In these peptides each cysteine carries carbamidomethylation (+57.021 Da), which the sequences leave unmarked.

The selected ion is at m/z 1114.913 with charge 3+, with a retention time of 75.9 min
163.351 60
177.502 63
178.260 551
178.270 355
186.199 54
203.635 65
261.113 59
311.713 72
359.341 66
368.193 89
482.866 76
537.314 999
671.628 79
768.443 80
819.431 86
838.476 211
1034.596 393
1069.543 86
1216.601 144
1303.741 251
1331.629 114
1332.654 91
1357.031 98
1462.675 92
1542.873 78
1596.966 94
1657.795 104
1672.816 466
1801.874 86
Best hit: KPAAAGLSAAPVPTAPAAGAPLMDFGNDFVPPAPR
How sure: fairly high
Not ruled out: none
Mods: none | Elemental formula: C152H236N40O43S | Calculated mass: 3341.7231 Da | Explained intensity: 58% | Backbone bonds with an ion: 10 of 34 | From protein: Reticulon (RTN4, A0A096N0R3) | Neutral mass: 3341.717 Da | Order not fixed by the main ion series: K1-A10, P11-V12, P13-A15, P16-A18, G19-A20, P21-L22, G26-V30, P31-R35
Assignments:
163.351 60 ?
177.502 63 ?
178.260 551 ?
178.270 355 ?
186.199 54 ?
203.635 65 ?
261.113 59 ?
311.713 72 ?
359.341 66 ?
368.193 89 int PAAAG
482.866 76 ?
537.314 999 y(5)
671.628 79 ?
768.443 80 ?
819.431 86 ?
838.476 211 b(10)
1034.596 393 b(12)
1069.543 86 y(10)
1216.601 144 y(11)
1303.741 251 b(15)
1331.629 114 y(12)
1332.654 91 ?
1357.031 98 ?
1462.675 92 y(13)
1542.873 78 b(18)
1596.966 94 ?
1657.795 104 ?
1672.816 466 y(15)
1801.874 86 ?

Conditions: Sample details: organism: Papio (baboon). The proteins underwent trypsin digestion. Note that the data were acquired on Orbitrap Fusion Lumos with HCD fragmentation.